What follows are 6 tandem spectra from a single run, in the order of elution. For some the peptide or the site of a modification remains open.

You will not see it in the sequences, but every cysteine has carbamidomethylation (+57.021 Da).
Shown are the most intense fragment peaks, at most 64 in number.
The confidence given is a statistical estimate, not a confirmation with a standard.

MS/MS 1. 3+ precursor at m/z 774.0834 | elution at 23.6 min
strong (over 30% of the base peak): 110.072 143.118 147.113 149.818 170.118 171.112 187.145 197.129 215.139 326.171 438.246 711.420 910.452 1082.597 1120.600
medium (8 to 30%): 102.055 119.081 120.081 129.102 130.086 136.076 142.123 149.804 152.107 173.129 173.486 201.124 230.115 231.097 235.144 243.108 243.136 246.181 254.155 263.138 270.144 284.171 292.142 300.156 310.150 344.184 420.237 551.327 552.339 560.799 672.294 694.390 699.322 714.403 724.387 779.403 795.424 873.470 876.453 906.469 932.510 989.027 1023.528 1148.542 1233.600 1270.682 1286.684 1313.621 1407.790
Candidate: LTEIINTQHENVK(+86.04)YLPGHK
Probability correct: 0.35
Next best: another sequence or form 0.65
What each peak is:
* 102.055 = immonium E
* 110.072 = immonium H
* 129.102 = y1-H2O
* 130.086 = y1-NH3
* 136.076 = immonium Y
* 147.113 = y1
* 187.145 = a2
* 197.129 = b2-H2O
* 215.139 = b2
* 284.171 = y2
* 292.142 = int(PGH)
* 326.171 = b3-H2O
* 344.184 = b3
* 420.237 = y4-H2O
* 438.246 = y4
* 551.327 = y5
* 552.339 = b5-H2O
* 714.403 = y6
* 795.424 = b13-NH3++
* 876.453 = b14-H2O++
* 989.027 = y16++
* 1270.682 = y10

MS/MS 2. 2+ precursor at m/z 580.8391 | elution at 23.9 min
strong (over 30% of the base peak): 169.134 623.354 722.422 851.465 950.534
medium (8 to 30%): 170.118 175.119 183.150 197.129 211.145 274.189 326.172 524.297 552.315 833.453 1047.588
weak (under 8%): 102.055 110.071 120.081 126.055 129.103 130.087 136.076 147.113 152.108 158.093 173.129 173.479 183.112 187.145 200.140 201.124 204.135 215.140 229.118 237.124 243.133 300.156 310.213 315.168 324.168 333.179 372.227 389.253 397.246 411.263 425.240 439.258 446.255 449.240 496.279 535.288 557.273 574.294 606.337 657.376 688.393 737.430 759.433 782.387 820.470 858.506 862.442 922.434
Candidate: LPVEVAYK(+86.04)R
Probability correct: 0.90
What each peak is:
* 102.055 = immonium E
* 136.076 = immonium Y
* 158.093 = y1-NH3
* 169.134 = int(PV-CO)
* 175.119 = y1
* 183.150 = a2
* 197.129 = int(PV)
* 201.124 = int(VE-CO)
* 211.145 = b2
* 229.118 = int(VE)
* 300.156 = int(EVA)
* 310.213 = b3
* 326.172 = int(PVE)
* 372.227 = y2-NH3
* 389.253 = y2
* 411.263 = a4
* 425.240 = int(PVEV)
* 439.258 = b4
* 449.240 = int(AYK(+86.04))
* 496.279 = int(PVEVA)
* 524.297 = y8++
* 535.288 = y3-NH3
* 552.315 = y3
* 623.354 = y4
* 722.422 = y5
* 833.453 = y6-H2O
* 851.465 = y6
* 950.534 = y7
* 1047.588 = y8

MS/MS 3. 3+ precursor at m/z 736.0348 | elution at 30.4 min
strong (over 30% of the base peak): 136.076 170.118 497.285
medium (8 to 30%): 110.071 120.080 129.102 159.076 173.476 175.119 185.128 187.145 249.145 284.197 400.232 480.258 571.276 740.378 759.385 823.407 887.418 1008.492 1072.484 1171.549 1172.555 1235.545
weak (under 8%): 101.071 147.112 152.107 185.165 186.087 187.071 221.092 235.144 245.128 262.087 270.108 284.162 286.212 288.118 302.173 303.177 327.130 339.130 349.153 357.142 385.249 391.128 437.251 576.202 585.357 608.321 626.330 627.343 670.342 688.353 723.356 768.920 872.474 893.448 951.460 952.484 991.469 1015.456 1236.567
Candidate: DATSK(+86.04)VALVYGQM(+15.99)NEPPGAR
Probability correct: 0.90
What each peak is:
* 101.071 = immonium Q
* 136.076 = immonium Y
* 159.076 = a2
* 175.119 = y1
* 185.128 = int(AL)
* 186.087 = int(GQ)
* 187.071 = b2
* 221.092 = int(YG)
* 249.145 = y5++
* 262.087 = int(M(+15.99)N)
* 270.108 = b3-H2O
* 284.162 = int(SK(+86.04)-H2O)
* 284.197 = int(VAL)
* 288.118 = b3
* 302.173 = int(SK(+86.04))
* 303.177 = y3
* 349.153 = int(YGQ)
* 357.142 = b4-H2O
* 391.128 = int(M(+15.99)NE)
* 400.232 = y4
* 480.258 = y5-NH3
* 497.285 = y5
* 571.276 = b5-H2O
* 608.321 = y6-H2O
* 626.330 = y6
* 670.342 = b6-H2O
* 688.353 = b6
* 740.378 = y7
* 759.385 = b7
* 823.407 = y8-CH4SO
* 872.474 = b8
* 887.418 = y8
* 951.460 = y17-NH3++
* 1008.492 = y10-CH4SO
* 1015.456 = y9
* 1072.484 = y10
* 1171.549 = y11-CH4SO
* 1172.555 = y11-CH4SO M+1
* 1235.545 = y11

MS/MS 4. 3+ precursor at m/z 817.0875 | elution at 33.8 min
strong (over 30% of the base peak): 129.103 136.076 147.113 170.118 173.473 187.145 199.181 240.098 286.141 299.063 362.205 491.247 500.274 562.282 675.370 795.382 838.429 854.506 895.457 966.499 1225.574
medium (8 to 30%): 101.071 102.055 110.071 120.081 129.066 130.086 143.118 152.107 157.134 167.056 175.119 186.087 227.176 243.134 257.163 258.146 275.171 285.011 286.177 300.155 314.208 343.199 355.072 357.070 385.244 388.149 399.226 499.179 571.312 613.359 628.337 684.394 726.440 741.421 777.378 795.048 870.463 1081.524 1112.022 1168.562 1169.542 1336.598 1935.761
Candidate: IIDAVK(+86.04)AGLEQGSDAGYLAESQK
Probability correct: 0.90
What each peak is:
* 101.071 = immonium Q
* 102.055 = immonium E
* 129.066 = int(AG)
* 129.103 = y1-H2O
* 130.086 = y1-NH3
* 136.076 = immonium Y
* 147.113 = y1
* 186.087 = int(QG)
* 199.181 = a2
* 227.176 = b2
* 243.134 = int(LE)
* 257.163 = y2-H2O
* 258.146 = y2-NH3
* 275.171 = y2
* 286.141 = int(DAV)
* 286.177 = int(K(+86.04)A)
* 300.155 = int(IDA)
* 314.208 = a3
* 343.199 = int(K(+86.04)AG)
* 362.205 = y3
* 385.244 = int(AVK(+86.04))
* 388.149 = int(QGSD)
* 399.226 = int(IDAV)
* 491.247 = y4
* 500.274 = int(DAVK(+86.04))
* 562.282 = y5
* 675.370 = y6
* 726.440 = b6
* 838.429 = y7
* 854.506 = b8
* 895.457 = y8
* 966.499 = y9
* 1081.524 = y10
* 1168.562 = y11
* 1225.574 = y12
* 1336.598 = y13-NH3

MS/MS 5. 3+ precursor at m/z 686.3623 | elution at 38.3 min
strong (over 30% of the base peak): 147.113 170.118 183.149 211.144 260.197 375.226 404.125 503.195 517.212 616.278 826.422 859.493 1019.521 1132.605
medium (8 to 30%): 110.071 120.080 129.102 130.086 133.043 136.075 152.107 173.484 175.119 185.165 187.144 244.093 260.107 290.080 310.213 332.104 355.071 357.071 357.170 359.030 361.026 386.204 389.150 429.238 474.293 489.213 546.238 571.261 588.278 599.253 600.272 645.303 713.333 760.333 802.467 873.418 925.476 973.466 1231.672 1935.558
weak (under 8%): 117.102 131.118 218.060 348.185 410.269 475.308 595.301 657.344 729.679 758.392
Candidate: VCENIPIVLCGNK(+86.04)VDIK
Probability correct: 0.90
What each peak is:
* 129.102 = y1-H2O
* 130.086 = y1-NH3
* 133.043 = immonium C(cam)
* 147.113 = y1
* 183.149 = int(IP-CO)
* 211.144 = int(IP)
* 218.060 = int(CG)
* 244.093 = int(EN)
* 260.107 = b2
* 260.197 = y2
* 290.080 = int(CE)
* 310.213 = int(PIV)
* 332.104 = int(CGN)
* 375.226 = y3
* 386.204 = int(GNK(+86.04))
* 389.150 = b3
* 404.125 = int(CEN)
* 429.238 = int(K(+86.04)VD)
* 474.293 = y4
* 503.195 = b4
* 517.212 = int(CENI)
* 546.238 = int(CGNK(+86.04))
* 588.278 = a5
* 599.253 = b5-NH3
* 616.278 = b5
* 713.333 = b6
* 802.467 = y6
* 826.422 = b7
* 859.493 = y7
* 925.476 = b8
* 1019.521 = y8
* 1132.605 = y9
* 1231.672 = y10

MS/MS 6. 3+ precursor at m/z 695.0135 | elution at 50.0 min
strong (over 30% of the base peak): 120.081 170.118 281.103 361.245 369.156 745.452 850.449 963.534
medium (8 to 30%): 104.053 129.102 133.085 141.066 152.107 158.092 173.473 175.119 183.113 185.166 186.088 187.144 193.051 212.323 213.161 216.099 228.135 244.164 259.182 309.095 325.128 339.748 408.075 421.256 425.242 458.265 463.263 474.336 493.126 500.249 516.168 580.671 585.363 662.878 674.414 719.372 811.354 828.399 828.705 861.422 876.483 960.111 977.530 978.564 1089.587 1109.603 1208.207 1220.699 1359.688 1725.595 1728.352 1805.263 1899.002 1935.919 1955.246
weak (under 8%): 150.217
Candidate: NATNVEQAFMTMAAEIK(+86.04)K
Probability correct: 0.65
Next best: NATNVEQAFMTMAAEIKK(+86.04) 0.20
What each peak is (top candidate):
* 104.053 = immonium M
* 120.081 = immonium F
* 129.102 = y1-H2O
* 158.092 = a2
* 186.088 = b2
* 361.245 = y2
* 474.336 = y3
* 500.249 = b5
* 585.363 = y4-H2O
* 674.414 = y5
* 719.372 = y12-NH3++
* 745.452 = y6
* 811.354 = b8-NH3
* 828.399 = b8
* 876.483 = y7
* 977.530 = y8

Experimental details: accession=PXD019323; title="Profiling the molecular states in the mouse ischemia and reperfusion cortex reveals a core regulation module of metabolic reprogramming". Origin (species): Mus musculus. The proteins were cleaved with trypsin. Instrument: Q Exactive Plus; fragmentation: HCD.